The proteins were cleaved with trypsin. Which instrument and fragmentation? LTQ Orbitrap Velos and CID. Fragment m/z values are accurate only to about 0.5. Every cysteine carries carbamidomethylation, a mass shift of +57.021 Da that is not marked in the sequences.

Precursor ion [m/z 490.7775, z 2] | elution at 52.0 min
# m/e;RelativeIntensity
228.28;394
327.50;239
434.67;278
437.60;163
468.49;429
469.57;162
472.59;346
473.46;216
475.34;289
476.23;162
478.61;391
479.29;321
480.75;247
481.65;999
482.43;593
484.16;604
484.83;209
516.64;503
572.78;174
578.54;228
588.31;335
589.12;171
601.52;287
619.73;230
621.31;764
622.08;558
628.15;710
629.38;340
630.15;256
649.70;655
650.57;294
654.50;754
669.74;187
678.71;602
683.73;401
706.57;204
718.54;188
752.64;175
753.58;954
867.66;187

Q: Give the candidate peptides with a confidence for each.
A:
* LNVWDLSK(+6) (high, 98%)

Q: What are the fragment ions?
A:
481.65 p-H2O++
753.58 y6
654.50 y5
468.49 y4
228.28 b2
867.66 y7
469.57 y4 13C